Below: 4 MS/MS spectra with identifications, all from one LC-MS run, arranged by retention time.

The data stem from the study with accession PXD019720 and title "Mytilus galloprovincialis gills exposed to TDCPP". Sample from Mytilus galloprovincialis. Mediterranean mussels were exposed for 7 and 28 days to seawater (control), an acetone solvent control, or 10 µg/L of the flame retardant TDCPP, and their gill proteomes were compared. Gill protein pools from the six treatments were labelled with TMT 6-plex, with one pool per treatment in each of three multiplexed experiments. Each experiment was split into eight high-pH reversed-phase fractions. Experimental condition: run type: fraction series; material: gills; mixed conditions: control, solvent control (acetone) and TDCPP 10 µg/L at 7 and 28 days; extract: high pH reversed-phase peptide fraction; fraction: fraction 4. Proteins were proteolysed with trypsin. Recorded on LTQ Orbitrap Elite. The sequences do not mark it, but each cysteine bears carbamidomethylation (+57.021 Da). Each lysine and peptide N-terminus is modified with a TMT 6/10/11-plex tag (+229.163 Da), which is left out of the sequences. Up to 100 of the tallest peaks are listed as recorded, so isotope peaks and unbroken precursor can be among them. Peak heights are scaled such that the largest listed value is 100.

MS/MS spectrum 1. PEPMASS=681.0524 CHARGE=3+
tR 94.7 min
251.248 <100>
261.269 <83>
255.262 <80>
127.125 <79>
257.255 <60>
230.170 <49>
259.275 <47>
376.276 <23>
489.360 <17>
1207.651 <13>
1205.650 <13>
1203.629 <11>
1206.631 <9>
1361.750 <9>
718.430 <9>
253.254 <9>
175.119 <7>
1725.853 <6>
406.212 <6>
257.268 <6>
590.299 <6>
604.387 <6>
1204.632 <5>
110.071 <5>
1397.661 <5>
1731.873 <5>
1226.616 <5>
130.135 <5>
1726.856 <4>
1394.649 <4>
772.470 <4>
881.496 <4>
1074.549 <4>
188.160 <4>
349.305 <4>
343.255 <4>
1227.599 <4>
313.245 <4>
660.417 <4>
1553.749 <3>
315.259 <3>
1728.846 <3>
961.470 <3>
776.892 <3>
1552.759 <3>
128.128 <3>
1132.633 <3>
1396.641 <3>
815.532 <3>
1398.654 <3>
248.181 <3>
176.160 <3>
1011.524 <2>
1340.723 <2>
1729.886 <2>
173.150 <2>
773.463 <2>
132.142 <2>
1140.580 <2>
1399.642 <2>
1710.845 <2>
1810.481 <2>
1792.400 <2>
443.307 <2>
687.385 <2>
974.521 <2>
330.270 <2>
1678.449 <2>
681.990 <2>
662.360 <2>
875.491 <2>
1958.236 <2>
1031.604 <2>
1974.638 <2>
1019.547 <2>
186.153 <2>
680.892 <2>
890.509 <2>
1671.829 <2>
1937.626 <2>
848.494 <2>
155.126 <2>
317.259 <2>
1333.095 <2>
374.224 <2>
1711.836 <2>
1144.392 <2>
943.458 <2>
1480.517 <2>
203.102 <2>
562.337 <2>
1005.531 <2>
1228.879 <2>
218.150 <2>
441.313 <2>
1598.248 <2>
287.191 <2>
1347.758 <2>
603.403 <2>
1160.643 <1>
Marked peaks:
- reporter, 127.125
- reporter, 128.128
- reporter, 130.135
- cleaved tag, 230.170
- a1+, 315.259
- b1+, 343.255
- y1+, 376.276
- y2+, 489.360
- y3+, 604.387
- b7++, 662.360
- y4+, 718.430
- b9++, 776.892
- b3+, 815.532
- y5+, 881.496
- b5+, 1031.604
- b6+, 1160.643
- y8+, 1226.616
- b9+, 1552.759
- b9+ M+1, 1553.749
Leading candidate: IKDSEEYNDIK - 90%
Modified residues: only the fixed ones | Theoretical neutral mass: 2040.1348 Da | Residues whose order the peaks leave open: K2-D3, S4-E5

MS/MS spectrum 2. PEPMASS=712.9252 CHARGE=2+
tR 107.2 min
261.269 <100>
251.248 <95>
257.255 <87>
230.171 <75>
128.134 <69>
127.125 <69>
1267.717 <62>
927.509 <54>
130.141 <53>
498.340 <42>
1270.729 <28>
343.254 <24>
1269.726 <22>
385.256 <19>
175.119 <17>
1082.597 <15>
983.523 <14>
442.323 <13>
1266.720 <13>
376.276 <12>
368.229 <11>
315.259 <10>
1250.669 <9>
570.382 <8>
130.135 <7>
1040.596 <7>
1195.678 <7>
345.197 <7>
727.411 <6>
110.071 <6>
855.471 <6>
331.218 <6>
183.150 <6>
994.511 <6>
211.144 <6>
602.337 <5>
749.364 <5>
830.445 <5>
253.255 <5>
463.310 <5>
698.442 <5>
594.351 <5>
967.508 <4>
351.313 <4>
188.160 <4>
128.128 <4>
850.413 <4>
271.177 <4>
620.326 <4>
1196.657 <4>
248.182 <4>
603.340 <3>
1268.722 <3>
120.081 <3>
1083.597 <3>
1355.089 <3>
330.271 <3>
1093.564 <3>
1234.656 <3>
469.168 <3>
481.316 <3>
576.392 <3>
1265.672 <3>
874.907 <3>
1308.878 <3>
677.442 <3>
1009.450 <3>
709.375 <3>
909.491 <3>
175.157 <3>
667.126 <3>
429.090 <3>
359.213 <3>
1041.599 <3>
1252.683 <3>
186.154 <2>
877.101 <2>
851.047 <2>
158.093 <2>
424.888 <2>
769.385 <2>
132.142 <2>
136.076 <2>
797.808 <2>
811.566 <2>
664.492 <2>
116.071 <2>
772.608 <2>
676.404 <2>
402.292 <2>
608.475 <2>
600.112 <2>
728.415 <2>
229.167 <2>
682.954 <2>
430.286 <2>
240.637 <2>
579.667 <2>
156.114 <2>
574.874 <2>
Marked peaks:
- reporter, 127.125
- reporter, 128.128
- reporter, 128.134
- reporter, 130.135
- reporter, 130.141
- y1-NH3+, 158.093
- y1+, 175.119
- cleaved tag, 230.171
- y2-NH3+, 271.177
- a1+, 315.259
- b1+, 343.254
- y3-NH3+, 368.229
- y3+, 385.256
- b2+, 442.323
- y4-NH3+, 481.316
- y4+, 498.340
- b3+, 570.382
- b4+, 698.442
- y7+, 727.411
- y7+ M+1, 728.415
- y8+, 855.471
- b7-H2O+, 909.491
- b7+, 927.509
- y9+, 983.523
- b8+, 1040.596
- b8+ M+1, 1041.599
- y10+, 1082.597
- y10+ M+1, 1083.597
Leading candidate: LVQQGGDIPIR - 99%
Modified residues: only the fixed ones | Theoretical neutral mass: 1423.8350 Da | Residues whose order the peaks leave open: G5-D7, P9-I10

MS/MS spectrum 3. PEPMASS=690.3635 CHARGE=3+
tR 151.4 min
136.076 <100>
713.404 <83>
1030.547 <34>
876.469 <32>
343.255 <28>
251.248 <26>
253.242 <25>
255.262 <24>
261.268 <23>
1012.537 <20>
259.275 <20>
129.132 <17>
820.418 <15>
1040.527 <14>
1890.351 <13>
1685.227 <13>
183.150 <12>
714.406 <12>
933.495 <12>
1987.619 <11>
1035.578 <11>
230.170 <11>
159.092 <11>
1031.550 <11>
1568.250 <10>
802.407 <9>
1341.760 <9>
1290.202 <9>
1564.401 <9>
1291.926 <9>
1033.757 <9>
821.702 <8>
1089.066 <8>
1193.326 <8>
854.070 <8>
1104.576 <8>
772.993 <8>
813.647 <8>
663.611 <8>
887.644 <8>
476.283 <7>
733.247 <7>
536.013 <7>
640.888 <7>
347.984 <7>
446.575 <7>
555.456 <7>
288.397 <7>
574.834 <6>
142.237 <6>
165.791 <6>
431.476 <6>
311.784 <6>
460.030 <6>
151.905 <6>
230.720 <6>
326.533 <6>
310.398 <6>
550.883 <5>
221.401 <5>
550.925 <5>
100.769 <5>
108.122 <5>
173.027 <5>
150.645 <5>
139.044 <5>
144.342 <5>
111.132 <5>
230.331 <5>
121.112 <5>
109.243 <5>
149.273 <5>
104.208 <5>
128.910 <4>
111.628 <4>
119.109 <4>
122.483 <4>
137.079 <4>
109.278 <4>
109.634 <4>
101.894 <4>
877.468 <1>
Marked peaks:
- reporter, 129.132
- Imm-Y, 136.076
- Imm-Y M+1, 137.079
- cleaved tag, 230.170
- b1+, 343.255
- y4+, 476.283
- b5+, 713.404
- b5+ M+1, 714.406
- y7-H2O+, 802.407
- y7+, 820.418
- b6+, 876.469
- b6+ M+1, 877.468
- y8+, 933.495
- y9-H2O+, 1012.537
- y9+, 1030.547
- y9+ M+1, 1031.550
Leading candidate: LPTGDYYPINTEITSR - 90%
Modified residues: only the fixed ones | Theoretical neutral mass: 2068.0680 Da | Residues whose order the peaks leave open: P2-D5, N10-E12, I13-R16

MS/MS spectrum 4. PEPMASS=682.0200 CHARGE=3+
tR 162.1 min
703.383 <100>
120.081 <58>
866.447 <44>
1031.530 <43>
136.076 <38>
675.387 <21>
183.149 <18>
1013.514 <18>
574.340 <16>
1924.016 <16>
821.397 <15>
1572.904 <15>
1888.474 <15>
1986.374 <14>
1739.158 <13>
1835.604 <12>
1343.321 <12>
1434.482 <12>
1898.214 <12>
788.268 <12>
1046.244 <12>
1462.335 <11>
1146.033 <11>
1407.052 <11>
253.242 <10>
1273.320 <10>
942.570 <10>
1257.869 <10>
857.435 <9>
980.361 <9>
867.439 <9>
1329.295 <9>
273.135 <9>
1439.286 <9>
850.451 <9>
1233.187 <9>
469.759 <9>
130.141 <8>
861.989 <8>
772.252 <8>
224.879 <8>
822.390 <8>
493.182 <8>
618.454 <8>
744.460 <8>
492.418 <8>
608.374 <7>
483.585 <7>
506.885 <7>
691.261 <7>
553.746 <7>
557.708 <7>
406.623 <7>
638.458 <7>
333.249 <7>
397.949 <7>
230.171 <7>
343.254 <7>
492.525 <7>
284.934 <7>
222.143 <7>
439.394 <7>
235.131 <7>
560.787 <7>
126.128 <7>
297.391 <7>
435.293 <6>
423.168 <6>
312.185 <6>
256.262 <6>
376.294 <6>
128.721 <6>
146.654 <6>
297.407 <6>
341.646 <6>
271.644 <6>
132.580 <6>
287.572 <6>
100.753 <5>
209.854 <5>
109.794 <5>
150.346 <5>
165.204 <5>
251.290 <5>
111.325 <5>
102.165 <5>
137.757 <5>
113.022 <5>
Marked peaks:
- Imm-F, 120.081
- reporter, 126.128
- reporter, 130.141
- Imm-Y, 136.076
- cleaved tag, 230.171
- b1+, 343.254
- b4+, 574.340
- a5+, 675.387
- b5+, 703.383
- y7+, 821.397
- b6+, 866.447
- b7+, 1013.514
- y9+, 1031.530
Leading candidate: LSSGEYFPIDTEITSR - 90%
Modified residues: only the fixed ones | Theoretical neutral mass: 2043.0363 Da | Residues whose order the peaks leave open: S2-G4, P8-I9, D10-R16